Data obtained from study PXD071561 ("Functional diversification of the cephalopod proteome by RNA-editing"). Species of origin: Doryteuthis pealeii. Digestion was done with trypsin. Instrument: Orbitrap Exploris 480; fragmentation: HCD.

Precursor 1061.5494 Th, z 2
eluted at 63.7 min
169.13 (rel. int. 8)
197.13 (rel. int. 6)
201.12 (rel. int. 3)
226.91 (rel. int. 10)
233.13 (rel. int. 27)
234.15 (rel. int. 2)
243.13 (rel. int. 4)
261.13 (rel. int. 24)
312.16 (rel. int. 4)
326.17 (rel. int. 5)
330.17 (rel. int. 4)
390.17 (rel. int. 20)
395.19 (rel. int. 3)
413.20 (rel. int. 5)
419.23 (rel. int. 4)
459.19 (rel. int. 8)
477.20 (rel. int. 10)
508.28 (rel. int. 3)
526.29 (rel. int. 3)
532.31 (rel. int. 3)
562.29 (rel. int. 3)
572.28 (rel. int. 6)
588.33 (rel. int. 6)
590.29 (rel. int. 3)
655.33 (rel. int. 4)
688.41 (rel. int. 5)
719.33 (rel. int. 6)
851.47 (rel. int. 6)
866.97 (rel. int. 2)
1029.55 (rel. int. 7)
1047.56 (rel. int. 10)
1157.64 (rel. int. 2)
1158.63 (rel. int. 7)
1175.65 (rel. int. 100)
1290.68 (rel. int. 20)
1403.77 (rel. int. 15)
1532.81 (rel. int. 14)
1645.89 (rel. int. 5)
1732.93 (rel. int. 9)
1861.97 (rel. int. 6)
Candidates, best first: {"M(ox)IESLELDPNLYRIGQSK": "confident"}
Elemental formula: C92H152N24O31S
Precursor mass error: +3.1 ppm
Intensity explained: 91%
Bond coverage: 12 of 17
Source protein: Non-muscle myosin II heavy chain (Q8SWQ7)
Position in protein: 751-768
Order not shown by the fragments: M1-I2, P9-L11, G15-Q16, S17-K18
Ions assigned: 1175.65 = y10, 233.13 = a2, 261.13 = b2, 1290.68 = y11, 390.17 = b3, 1403.77 = y12, 1532.81 = y13, 477.20 = b4, 1732.93 = y15, 459.19 = b4-18, 1158.63 = y10-17, 1029.55 = precursor-64(2+), 588.33 = y10(2+), 572.28 = b5-18, 1861.97 = y16, 719.33 = b6, 197.13 = b2-64, 851.47 = y7, 1645.89 = y14, 326.17 = b3-64, 413.20 = b4-64, 688.41 = y6, 312.16 = internal-IES-18, 330.17 = internal-IES, 243.13 = internal-IE, 419.23 = y4, 655.33 = b6-64, 562.29 = a5, 590.29 = b5, 201.12 = internal-SL, 532.31 = y5, 526.29 = b5-64, 234.15 = y2, 866.97 = y15(2+), 1157.64 = y10-18